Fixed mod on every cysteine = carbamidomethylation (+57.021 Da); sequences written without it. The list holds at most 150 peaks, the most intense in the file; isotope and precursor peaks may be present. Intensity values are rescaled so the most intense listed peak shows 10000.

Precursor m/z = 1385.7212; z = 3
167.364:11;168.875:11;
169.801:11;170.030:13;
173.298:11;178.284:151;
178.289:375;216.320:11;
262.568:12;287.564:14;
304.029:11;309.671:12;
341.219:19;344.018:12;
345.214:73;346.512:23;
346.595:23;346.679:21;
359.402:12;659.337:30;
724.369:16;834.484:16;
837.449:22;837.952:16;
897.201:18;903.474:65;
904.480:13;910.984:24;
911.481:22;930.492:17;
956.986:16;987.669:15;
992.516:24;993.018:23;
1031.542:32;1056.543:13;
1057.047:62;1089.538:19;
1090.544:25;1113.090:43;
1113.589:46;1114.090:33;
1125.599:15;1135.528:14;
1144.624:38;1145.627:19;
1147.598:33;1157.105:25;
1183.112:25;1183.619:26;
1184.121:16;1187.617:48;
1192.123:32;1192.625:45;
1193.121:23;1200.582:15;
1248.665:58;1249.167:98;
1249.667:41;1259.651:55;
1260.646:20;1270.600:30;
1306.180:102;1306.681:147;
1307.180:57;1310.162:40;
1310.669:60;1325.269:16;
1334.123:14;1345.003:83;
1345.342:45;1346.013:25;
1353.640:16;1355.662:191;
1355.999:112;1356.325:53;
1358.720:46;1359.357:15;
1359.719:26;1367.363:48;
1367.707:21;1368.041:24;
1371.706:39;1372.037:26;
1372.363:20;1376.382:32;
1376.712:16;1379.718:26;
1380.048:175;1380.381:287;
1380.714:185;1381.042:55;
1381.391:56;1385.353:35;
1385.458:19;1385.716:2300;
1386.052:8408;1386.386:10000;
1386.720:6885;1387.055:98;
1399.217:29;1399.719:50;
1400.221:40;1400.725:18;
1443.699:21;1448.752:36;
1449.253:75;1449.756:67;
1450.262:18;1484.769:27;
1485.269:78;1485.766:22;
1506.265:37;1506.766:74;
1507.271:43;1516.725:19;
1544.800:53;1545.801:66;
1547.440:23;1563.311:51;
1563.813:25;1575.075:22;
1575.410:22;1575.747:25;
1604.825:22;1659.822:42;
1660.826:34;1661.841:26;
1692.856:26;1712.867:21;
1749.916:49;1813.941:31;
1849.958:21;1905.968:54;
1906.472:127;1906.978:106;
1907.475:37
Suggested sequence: NIILAAHTTHDHIVHFYQLSALDWVDITSALQADPTK (high, 99%)
Mods: none | Elemental formula: C189H288N50O56 | Calculated mass: 4154.1225 Da | Error: +4.6 ppm | Matched intensity: 93% | Order not shown by the fragments: N1-I3, L4-T8, T9-D11, H12-V14, S20-A21, S29-L31, Q32-D34, P35-K37
Annotation: 341.219 is b3, 345.214 is y3, 659.337 is y6, 834.484 is b8, 837.449 is b15 2+, 837.952 is b15 2+ isotope, 910.984 is b16 2+, 911.481 is b16 2+ isotope, 930.492 is y9, 956.986 is y18-H2O 2+, 992.516 is b17 2+, 993.018 is b17 2+ isotope, 1031.542 is y10, 1056.543 is b18 2+, 1113.090 is b19 2+, 1113.589 is b19 2+ isotope, 1114.090 is b19 2+ 2nd isotope, 1144.624 is y11, 1145.627 is y11 isotope, 1147.598 is b20-H2O 2+, 1183.112 is b21-H2O 2+, 1183.619 is b21-H2O 2+ isotope, 1184.121 is b21-H2O 2+ 2nd isotope, 1187.617 is b11, 1192.123 is b21 2+, 1192.625 is b21 2+ isotope, 1193.121 is b21 2+ 2nd isotope, 1248.665 is b22 2+, 1249.167 is b22 2+ isotope, 1249.667 is b22 2+ 2nd isotope, 1259.651 is y12, 1260.646 is y12 isotope, 1306.180 is b23 2+, 1306.681 is b23 2+ isotope, 1307.180 is b23 2+ 2nd isotope, 1310.162 is y23 2+, 1310.669 is y23 2+ isotope, 1358.720 is y13, 1359.719 is y13 isotope, 1379.718 is precursor-H2O 3+, 1380.048 is precursor-NH3 3+, 1380.381 is precursor-NH3 3+ isotope, 1380.714 is precursor-NH3 3+ 2nd isotope, 1381.042 is precursor-NH3 3+ 3rd isotope, 1385.716 is precursor 3+, 1386.052 is precursor 3+ isotope, 1386.386 is precursor 3+ 2nd isotope, 1386.720 is precursor 3+ 3rd isotope, 1399.217 is b24 2+, 1399.719 is b24 2+ isotope, 1400.221 is b24 2+ 2nd isotope, 1400.725 is b24 2+ 3rd isotope, 1448.752 is b25 2+, 1449.253 is b25 2+ isotope, 1449.756 is b25 2+ 2nd isotope, 1450.262 is b25 2+ 3rd isotope, 1484.769 is y26 2+, 1485.269 is y26 2+ isotope, 1485.766 is y26 2+ 2nd isotope, 1506.265 is b26 2+, 1506.766 is b26 2+ isotope, 1507.271 is b26 2+ 2nd isotope, 1544.800 is y14, 1545.801 is y14 isotope, 1604.825 is b28-NH3 2+, 1659.822 is y15, 1660.826 is y15 isotope, 1661.841 is y15 2nd isotope, 1905.968 is b34 2+, 1906.472 is b34 2+ isotope, 1906.978 is b34 2+ 2nd isotope, 1907.475 is b34 2+ 3rd isotope

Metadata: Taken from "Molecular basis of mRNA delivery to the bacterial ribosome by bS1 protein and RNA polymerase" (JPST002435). In terms of species, the sample is from Escherichia coli. The peptides come from proteins digested with trypsin. Spectra were acquired by HCD fragmentation; the instrument was Orbitrap Fusion Lumos.